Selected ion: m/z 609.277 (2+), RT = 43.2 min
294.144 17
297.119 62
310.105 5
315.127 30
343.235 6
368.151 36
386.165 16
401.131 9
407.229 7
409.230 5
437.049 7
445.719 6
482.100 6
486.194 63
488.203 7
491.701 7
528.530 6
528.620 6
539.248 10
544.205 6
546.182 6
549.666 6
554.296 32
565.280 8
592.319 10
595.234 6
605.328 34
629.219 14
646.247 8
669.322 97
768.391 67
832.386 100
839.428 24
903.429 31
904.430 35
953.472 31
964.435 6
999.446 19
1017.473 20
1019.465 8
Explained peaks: {"y2 +M[Oxidation]K": 294.144, "y3 +I": 407.229, "y4 +F": 554.296, "y5 +D": 669.322, "y6 +Y": 832.386, "y7 +A": 903.429, "y8 +N": 1017.473, "b3 +EAN": 315.127, "b4 +A": 386.165, "y5-CH4SO": 605.328, "y6-CH4SO": 768.391, "y7-CH4SO": 839.428, "y8-CH4SO": 953.472, "y8-H2O": 999.446, "b3-H2O": 297.119, "b4-H2O": 368.151, "b6-H2O": 646.247, "int(YDFI)": 539.248, "y7 iso1": 904.430}
Suggested sequence: EANAYDFIM[Oxidation]K
Chance of being right: 99%
Alternatives: none found
Mods: oxidation on M9 | Theoretical neutral mass: 1216.5434 Da | Explained intensity: 77% | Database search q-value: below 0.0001 | Residues whose order the peaks leave open: E1-A2, M9-K10

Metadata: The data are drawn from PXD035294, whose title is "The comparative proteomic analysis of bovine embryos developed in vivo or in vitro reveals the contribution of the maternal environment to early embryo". In terms of species, the sample is from Bos taurus. Sample details: material: pool of 4 embryos; time: blastocyst. The sample was digested using trypsin. MS used: timsTOF.